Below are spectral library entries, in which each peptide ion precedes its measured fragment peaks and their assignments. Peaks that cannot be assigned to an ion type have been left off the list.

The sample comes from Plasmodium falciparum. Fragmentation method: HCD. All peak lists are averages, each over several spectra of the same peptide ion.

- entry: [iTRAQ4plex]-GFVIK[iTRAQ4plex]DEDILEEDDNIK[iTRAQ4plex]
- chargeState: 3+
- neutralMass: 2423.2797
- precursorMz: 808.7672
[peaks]
145.109   142 intact tag
174.135   36 a1
202.130   69 b1
230.077   28 int(DN)
243.133   39 int(LE)
245.077   21 int(DE)
291.215   579 y1
321.204   42 a2
349.199   101 b2
388.232   26 int(K[iTRAQ4plex]D)
404.299   161 y2
417.279   50 b5 2+
420.272   65 a3
448.268   138 b3
474.792   254 b6 2+
501.316   50 y3-NH3
518.342   188 y3
539.313   96 b7 2+
561.352   43 b4
596.827   999 b8 2+
632.302   51 int(K[iTRAQ4plex]DED)
633.369   110 y4
653.370   148 b9 2+
709.911   47 b10 2+
748.395   62 y5
774.432   32 b11 2+
833.545   15 b5
877.439   69 y6
948.574   23 b6
1006.482   60 y7
1119.562   26 y8
1232.653   19 y9
END
Chance of being right: 0.99

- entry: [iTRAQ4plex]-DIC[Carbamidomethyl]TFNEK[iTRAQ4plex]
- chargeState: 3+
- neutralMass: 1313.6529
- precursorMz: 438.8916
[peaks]
102.056   78 immonium E
133.044   126 immonium C(cam)
145.109   303 intact tag
260.138   599 b1
291.217   999 y1
345.229   140 a2
373.224   377 b2
402.250   280 y2-H2O
420.261   193 y2
505.261   80 a3
517.279   225 y3-NH3
533.256   162 b3
534.305   282 y3
616.294   125 b4-H2O
634.304   43 b4
664.349   46 y4-NH3
END
Chance of being right: 0.99

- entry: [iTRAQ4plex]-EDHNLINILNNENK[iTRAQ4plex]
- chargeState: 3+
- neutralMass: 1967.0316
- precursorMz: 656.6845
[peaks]
110.070   76 immonium H
145.107   155 intact tag
200.137   121 int(NL-CO)
228.133   109 int(NL)
252.107   23 int(HN)
263.621   122 b3 2+
291.213   391 y1
311.636   36 b4-H2O 2+
320.642   999 b4 2+
341.216   42 int(NLI)
368.177   22 b5-H2O 2+
377.183   534 b5 2+
388.229   70 y2-NH3
389.177   140 b2
405.255   264 y2
433.725   106 b6 2+
482.234   59 b7-NH3 2+
490.747   352 b7 2+
498.240   68 a3
516.287   101 y3-H2O
526.235   272 b3
534.298   103 y3
547.289   92 b8 2+
631.314   38 y4-NH3
640.277   314 b4
648.341   143 y4
725.366   38 a5
745.357   90 y5-NH3
753.362   172 b5
762.383   211 y5
858.440   46 y6-NH3
866.445   63 b6
875.467   118 y6
980.488   58 b7
988.555   22 y7
END
Chance of being right: 0.99

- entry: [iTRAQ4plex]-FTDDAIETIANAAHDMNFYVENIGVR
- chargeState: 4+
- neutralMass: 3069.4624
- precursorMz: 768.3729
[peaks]
110.071   209 immonium H
136.076   999 immonium Y
145.108   77 intact tag
175.119   242 y1
187.145   95 int(TI-CO)
201.124   141 int(VE-CO)
215.140   105 int(TI)
228.134   73 int(NI)
229.119   98 int(VE)
243.134   75 int(IE)
244.094   68 int(EN)
253.094   101 int(HD)
331.209   264 y3
444.294   123 y4
498.179   86 int(HDMN)
508.253   166 b3
558.336   411 y5
623.281   529 b4
687.380   731 y6
694.318   882 b5
786.448   757 y7
807.401   379 b6
865.411   229 b15 2+
930.934   92 b16 2+
936.446   206 b7
949.513   385 y8
960.958   100 y17 2+
987.954   493 b17 2+
1019.484   157 b8-H2O
1037.497   120 b8
1061.489   176 b18 2+
1096.584   94 y9
END
Chance of being right: 0.99

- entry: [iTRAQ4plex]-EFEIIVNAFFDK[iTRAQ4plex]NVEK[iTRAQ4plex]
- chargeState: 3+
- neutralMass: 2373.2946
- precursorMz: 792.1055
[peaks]
145.108   280 intact tag
199.181   83 int(II-CO)
214.119   95 int(VN)
215.139   71 int(EI-CO)
227.175   72 int(II)
243.134   110 int(EI)
246.156   195 a1
249.123   121 int(FE-CO)
259.107   81 int(FE-H2O)
274.152   363 b1
274.187   346 y1-NH3
277.118   295 int(FE)
285.156   72 int(VNA)
291.215   602 y1
327.203   57 int(IVN)
390.202   108 int(FEI)
402.247   101 y2-H2O
420.258   187 y2
421.221   173 b2
453.287   415 y5 2+
519.327   92 y3
522.268   138 a3
550.264   999 b3
584.335   105 y7 2+
633.370   184 y4
635.351   85 a4
657.870   96 y8 2+
663.348   693 b4
693.388   74 y9 2+
750.409   98 y10 2+
776.432   306 b5
799.944   99 y11 2+
856.485   76 y12 2+
875.500   79 b6
905.567   190 y5
1020.595   99 y6
1167.662   116 y7
1314.733   64 y8
1499.813   60 y10
END
Chance of being right: 0.99